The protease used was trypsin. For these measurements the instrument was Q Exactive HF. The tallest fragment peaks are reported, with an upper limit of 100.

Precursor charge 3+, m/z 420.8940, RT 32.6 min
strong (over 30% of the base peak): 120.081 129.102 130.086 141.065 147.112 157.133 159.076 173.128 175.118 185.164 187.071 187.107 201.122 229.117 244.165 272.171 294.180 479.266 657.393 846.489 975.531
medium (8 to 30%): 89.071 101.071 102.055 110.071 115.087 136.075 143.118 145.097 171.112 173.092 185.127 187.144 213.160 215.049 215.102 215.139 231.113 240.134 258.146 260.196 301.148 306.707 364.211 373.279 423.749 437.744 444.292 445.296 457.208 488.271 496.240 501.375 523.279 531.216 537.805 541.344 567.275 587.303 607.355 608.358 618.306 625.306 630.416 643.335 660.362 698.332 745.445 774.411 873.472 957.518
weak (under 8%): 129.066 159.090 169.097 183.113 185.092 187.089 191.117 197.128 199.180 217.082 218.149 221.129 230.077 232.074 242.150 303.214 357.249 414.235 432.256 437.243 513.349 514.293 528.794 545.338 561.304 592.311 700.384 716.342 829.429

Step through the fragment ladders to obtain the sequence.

With a charge of 3+, the precursor at m/z 420.8940 amounts to 1259.660 Da as a neutral molecule.

Reading from the C-terminal end, the y series starts at water plus a proton (19.018):
y1 147.112: +128.094 = K
y2 260.196: +113.084 = L/I
y3 373.279: +113.083 = L/I
y4 501.375: +128.096 = K
y5 630.416: +129.041 = E
y6 745.445: +115.029 = D
y7 846.489: +101.044 = T
y8 975.531: +129.042 = E
From the last y ion to the intact peptide (MH+): 285.14 = a gap (could be E + R, or V + W, in either order)

Sequence with mass gaps: [gap 285.14]ETDEKLLK. L stands for leucine or isoleucine, which have the same mass.

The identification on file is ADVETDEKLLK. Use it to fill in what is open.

- ADV: calculated 285.132, observed 285.14
The whole peptide comes to 1259.661 Da, against 1259.660 measured.

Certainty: confident
Assigned peaks: 147.112 (y1); 260.196 (y2); 373.279 (y3); 187.144 (y3(2+)); 501.375 (y4); 630.416 (y5); 745.445 (y6); 846.489 (y7); 423.749 (y7(2+)); 975.531 (y8); 488.271 (y8(2+)); 537.805 (y9(2+)); 187.071 (b2); 129.102 (y1-H2O); 130.086 (y1-NH3); 306.707 (y5-H2O(2+)); 957.518 (y8-H2O); 479.266 (y8-H2O(2+)); 528.794 (y9-H2O(2+)); 159.076 (a2); 258.146 (a3); 102.055 (Imm-E)
Probable co-eluting peptide: AIGATALPK, charge 2, m/z 421.26; its peaks: 185.127 (b2); 242.150 (b3); 244.165 (y2); 357.249 (y3); 414.235 (b5); 657.393 (y7)